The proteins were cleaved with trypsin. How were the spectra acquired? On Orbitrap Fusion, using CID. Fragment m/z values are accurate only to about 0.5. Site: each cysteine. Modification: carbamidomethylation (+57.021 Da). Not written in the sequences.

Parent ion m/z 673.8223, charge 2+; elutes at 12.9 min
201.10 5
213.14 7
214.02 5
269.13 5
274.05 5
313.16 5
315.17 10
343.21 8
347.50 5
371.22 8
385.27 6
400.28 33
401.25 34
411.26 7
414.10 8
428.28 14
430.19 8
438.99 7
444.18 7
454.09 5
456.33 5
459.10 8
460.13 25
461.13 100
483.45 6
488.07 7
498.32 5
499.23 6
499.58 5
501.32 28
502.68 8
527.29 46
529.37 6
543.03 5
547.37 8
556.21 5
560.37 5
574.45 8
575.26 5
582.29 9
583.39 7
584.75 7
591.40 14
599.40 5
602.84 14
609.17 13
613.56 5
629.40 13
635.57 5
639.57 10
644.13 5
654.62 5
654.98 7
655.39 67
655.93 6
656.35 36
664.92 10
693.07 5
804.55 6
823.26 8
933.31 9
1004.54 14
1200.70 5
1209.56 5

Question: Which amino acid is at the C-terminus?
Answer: The residue is lysine (K).

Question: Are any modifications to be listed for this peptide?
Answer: Negative.

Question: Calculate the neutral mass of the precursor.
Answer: From (m/z − 1.00728) × 2 we get 1345.630 Da.

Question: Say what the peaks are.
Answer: 547.37 -> y5, 804.55 -> y7, 933.31 -> y8, 1004.54 -> y9, 502.68 -> y9^2, 602.84 -> y11^2, 343.21 -> b4, 414.10 -> b5, 1200.70 -> b12, 400.28 -> y4-18, 529.37 -> y5-18, 629.40 -> y12-18^2, 315.17 -> a4, 664.92 -> p-18^2

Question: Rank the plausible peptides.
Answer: AAAEAEEKEAAEK
How sure: 99%

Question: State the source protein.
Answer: Rab-GAP TBC domain-containing protein (AB1Y20_022268, A0AB34JGK5), residues 180 to 192.